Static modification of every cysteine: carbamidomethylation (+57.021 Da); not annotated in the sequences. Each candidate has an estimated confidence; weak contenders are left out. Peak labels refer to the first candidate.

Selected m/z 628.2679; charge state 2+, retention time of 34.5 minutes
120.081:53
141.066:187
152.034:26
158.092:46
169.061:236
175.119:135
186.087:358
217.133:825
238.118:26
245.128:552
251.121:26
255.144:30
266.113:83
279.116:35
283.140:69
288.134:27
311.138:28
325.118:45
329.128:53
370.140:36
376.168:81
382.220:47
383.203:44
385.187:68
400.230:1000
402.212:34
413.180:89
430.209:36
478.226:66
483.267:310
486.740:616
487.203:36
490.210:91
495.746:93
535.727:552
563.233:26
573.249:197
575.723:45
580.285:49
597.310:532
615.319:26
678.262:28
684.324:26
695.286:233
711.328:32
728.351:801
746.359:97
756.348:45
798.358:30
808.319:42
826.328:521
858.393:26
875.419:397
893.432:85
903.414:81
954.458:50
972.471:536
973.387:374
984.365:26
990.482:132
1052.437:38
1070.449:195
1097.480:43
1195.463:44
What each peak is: 175.12 y(1) | 400.23 y(3) | 695.29 y(5) | 826.33 y(6) | 973.39 y(7) | 487.20 y(7) 2+ | 1070.45 y(8) | 535.73 y(8) 2+ | 186.09 b(2) | 283.14 b(3) | 430.21 b(4) | 382.22 y(3)-H2O | 383.20 y(3)-NH3 | 483.27 y(4)-H3PO4 | 563.23 y(4)-H2O | 597.31 y(5)-H3PO4 | 678.26 y(5)-NH3 | 728.35 y(6)-H3PO4 | 808.32 y(6)-H2O | 875.42 y(7)-H3PO4 | 972.47 y(8)-H3PO4 | 1052.44 y(8)-H2O | 486.74 y(8)-H3PO4 2+ | 169.06 b(2)-NH3 | 266.11 b(3)-NH3 | 413.18 b(4)-NH3 | 158.09 a(2) | 255.14 a(3) | 402.21 a(4) | 217.13 int(PF-CO) | 245.13 int(PF) | 251.12 int(FM-CO) | 279.12 int(FM) | 376.17 int(PFM) | 490.21 int(NPFM) | 120.08 immonium F
Possible sequences:
* ANPFMNT[Phospho]PQR: confident, 99%
PTMs: phosphorylation on T7
Formula: C50H79N16O18PS
Calculated monoisotopic mass: 1254.5217 Da
Precursor mass error: -0.3 ppm
Explained intensity: 84%
Precursor neutral mass: 1254.521 Da
Order not shown by the fragments: A1-N2, N6-T7, P8-Q9

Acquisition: Cleavage enzyme: trypsin. The instrument in this experiment was Orbitrap Fusion.